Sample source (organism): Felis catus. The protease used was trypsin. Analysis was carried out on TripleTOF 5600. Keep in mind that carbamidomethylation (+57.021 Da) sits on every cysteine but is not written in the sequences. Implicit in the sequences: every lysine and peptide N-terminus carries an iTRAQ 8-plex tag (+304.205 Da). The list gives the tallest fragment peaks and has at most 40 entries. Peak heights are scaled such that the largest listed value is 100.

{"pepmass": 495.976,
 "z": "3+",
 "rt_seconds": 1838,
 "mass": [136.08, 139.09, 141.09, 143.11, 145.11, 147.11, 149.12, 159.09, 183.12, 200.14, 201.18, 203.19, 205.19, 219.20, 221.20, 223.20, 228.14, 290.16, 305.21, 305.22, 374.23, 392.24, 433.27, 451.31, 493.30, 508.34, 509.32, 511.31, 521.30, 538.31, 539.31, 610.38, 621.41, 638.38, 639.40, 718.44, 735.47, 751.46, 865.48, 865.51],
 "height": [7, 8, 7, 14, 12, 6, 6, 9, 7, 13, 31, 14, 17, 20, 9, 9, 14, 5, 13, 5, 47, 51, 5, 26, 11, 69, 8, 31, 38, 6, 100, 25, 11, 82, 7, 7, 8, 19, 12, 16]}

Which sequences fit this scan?
  SFVLNLGK, probability 0.99

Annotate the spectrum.
m/z 305.21: tag ion
m/z 392.24: b1
m/z 451.31: y1
m/z 508.34: y2
m/z 511.31: a2
m/z 521.30: b2-H2O
m/z 539.31: b2
m/z 610.38: a3
m/z 638.38: b3
m/z 718.44: y4-NH3
m/z 735.47: y4
m/z 751.46: b4
m/z 865.51: b5

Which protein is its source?
Galectin (LGALS1, A0ABI8A295), residues 95 to 102.